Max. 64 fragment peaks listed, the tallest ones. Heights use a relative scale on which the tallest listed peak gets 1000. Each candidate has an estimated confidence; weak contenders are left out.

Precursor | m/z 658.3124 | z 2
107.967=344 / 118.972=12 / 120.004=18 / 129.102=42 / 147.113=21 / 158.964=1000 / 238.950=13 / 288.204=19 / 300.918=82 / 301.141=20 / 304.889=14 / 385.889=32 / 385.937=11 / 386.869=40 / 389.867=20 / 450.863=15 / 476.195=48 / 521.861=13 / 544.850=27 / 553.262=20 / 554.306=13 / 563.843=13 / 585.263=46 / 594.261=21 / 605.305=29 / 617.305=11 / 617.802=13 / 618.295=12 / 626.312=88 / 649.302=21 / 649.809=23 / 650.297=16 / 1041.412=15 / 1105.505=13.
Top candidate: M[+15.9949]NEEKEELKK and a sodium ion in place of a proton (+21.982 Da), position not fixed by the fragments, probability 0.25 or something unlisted, probability 0.75
Measured neutral mass: 1314.610 Da
Marked peaks:
y1-H2O	129.102
y1	147.113
b9++	585.263
precursor-CH4SO++	626.312
precursor-H2O++	649.302
precursor-NH3++	649.809
b8	1041.412

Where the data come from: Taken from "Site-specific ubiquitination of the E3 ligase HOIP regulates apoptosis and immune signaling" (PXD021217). The sample is from Homo sapiens. Sample details: strain: HEK293T; material: cells; extract: GST-linear TUBE pulldown, in-gel tryptic digest. Peptides were generated by digestion with trypsin. Recorded with HCD fragmentation (instrument: Q Exactive).